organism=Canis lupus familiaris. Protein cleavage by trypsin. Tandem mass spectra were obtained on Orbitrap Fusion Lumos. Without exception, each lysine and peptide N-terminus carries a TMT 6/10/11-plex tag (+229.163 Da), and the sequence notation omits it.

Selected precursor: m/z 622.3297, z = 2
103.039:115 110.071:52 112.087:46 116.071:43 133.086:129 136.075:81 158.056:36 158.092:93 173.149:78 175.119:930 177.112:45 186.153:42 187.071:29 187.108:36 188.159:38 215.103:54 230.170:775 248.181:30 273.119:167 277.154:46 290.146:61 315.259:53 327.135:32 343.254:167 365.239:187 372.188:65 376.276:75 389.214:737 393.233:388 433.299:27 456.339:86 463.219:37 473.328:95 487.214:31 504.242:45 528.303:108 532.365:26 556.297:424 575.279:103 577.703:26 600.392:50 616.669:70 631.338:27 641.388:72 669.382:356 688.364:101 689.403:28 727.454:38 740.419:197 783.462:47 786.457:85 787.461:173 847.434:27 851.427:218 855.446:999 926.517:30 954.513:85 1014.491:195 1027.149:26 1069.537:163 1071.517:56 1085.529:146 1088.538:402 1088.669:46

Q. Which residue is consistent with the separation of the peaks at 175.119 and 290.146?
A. Spacing 115.027 -> aspartate (D), residue mass 115.027.

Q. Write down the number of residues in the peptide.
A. 8 residues long.

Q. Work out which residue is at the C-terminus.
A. The residue is arginine (R).

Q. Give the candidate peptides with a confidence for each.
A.
#1 YYLADVDR	99%

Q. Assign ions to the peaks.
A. imm R-NH3 (112.087) | imm Y (136.075) | y1-NH3 (158.092) | y1 (175.119) | internal-AD (187.071) | internal-DV-CO (187.108) | internal-DV (215.103) | cleaved tag (230.170) | y2-NH3 (273.119) | internal-YL (277.154) | y2 (290.146) | a1 (365.239) | y3-NH3 (372.188) | y3 (389.214) | b1 (393.233) | internal-YLAD (463.219) | y4-NH3 (487.214) | y4 (504.242) | a2 (528.303) | b2 (556.297) | y5 (575.279) | a3 (641.388) | b3 (669.382) | y6 (688.364) | b4 (740.419) | y7 (851.427) | b5 (855.446) | a6 (926.517) | b6 (954.513) | b7 (1069.537)

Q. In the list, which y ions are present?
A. y1, y2, y3, y4, y5, y6 and y7.

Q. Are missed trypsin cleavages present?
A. There are none.